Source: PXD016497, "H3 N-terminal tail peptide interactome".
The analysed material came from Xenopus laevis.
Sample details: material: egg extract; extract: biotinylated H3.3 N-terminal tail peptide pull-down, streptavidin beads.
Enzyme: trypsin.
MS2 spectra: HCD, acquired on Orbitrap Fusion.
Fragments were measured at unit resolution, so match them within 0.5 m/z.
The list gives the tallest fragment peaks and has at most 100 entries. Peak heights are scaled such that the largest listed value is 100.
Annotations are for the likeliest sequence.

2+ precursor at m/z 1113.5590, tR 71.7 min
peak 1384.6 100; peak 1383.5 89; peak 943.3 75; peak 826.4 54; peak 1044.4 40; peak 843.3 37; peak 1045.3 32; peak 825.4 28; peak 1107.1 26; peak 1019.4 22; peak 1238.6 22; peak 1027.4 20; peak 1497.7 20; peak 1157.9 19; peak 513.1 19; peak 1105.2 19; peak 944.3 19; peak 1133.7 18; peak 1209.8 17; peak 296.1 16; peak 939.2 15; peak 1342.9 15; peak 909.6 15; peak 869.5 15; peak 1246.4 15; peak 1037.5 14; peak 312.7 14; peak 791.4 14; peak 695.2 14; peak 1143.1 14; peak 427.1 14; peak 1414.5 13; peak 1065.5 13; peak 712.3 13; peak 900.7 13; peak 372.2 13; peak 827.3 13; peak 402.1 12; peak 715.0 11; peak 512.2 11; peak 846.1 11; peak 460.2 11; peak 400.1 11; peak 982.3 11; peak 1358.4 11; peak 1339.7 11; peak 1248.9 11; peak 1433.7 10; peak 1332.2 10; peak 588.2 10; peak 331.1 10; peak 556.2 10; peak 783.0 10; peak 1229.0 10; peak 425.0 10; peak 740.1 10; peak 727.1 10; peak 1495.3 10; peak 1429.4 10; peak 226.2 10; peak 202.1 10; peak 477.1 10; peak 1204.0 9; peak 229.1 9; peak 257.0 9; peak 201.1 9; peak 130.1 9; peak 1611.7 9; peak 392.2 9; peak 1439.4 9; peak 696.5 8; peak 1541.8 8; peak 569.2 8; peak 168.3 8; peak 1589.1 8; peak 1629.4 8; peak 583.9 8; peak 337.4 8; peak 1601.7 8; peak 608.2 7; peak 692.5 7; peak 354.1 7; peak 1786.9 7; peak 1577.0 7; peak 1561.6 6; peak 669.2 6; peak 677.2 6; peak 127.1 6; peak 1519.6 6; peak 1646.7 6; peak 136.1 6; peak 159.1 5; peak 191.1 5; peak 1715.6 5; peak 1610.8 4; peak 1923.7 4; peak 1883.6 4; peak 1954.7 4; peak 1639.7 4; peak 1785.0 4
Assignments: y4 at 460.2 | y5 +Q at 588.2 | y8 +PEE at 943.3 | y9 +T at 1044.4 | y12 +PEI at 1383.5 | y12²⁺ at 692.5 | y16 at 1785.0 | b8 at 843.3 | y9-NH3 at 1027.4 | b3-NH3 at 296.1 | b4-NH3 at 425.0 | b5-NH3 at 512.2 | b7-H2O at 712.3 | b8-H2O at 825.4 | b8-NH3 at 826.4 | b8-NH3+i at 827.3 | y8+i at 944.3 | y9+i at 1045.3
Call: QALESSNLPEITPEEQLAEK
How sure: 0.99
Competing matches: -
Bonds covered: 6 of 19
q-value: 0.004
Source protein: Eukaryotic translation initiation factor 3 subunit J (eif3j, Q6INR1)
Species: Xenopus laevis
Order not fixed by the main ion series: Q1-E4, S5-L8, P9-I11, P13-E15, L17-K20